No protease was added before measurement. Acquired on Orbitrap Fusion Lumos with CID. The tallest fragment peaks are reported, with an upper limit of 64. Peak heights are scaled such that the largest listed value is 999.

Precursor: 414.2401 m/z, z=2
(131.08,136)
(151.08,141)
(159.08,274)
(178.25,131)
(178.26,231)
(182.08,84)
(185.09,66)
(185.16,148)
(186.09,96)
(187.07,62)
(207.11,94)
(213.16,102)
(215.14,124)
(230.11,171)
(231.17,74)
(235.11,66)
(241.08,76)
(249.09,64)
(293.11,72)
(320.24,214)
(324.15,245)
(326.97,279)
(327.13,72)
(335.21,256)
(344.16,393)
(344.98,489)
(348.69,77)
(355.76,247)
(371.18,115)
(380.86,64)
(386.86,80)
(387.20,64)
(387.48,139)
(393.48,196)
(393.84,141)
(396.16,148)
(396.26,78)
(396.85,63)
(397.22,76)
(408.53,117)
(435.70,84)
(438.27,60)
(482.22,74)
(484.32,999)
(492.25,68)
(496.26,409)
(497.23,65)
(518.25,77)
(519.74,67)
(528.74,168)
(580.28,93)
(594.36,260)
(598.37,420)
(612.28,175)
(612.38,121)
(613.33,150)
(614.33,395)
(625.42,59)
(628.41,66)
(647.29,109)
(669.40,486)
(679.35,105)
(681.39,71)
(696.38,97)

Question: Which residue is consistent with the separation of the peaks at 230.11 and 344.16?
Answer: The residue mass of asparagine (N) is 114.04, which matches the gap of 114.05.

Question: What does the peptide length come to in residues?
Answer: Length: 8 residues.

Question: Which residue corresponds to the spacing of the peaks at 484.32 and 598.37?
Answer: Here the gap is 114.05, a match for asparagine (N) with its residue mass of 114.04.

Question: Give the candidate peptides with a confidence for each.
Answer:
1. SAANPRVI (0.99)

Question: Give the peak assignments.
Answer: 231.17 (y2), 484.32 (y4), 598.37 (y5), 669.40 (y6), 335.21 (y6++), 159.08 (b2), 230.11 (b3), 344.16 (b4), 696.38 (b7), 348.69 (b7++), 213.16 (y2-H2O), 327.13 (b4-NH3), 580.28 (b6-NH3), 679.35 (b7-NH3), 131.08 (a2)

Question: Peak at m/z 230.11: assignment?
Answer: The ion b3 accounts for m/z 230.11: the first 3 residues (SAA), charge 1+.

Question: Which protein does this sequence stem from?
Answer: Arf-GAP with GTPase, ANK repeat and PH domain-containing protein 3 (AGAP3, Q96P47), residues 203 to 210.

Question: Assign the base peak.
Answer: At m/z 484.32: y4, corresponding to the last 4 residues (PRVI), charge 1+.

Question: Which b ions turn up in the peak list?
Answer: b2, b3, b4 and b7.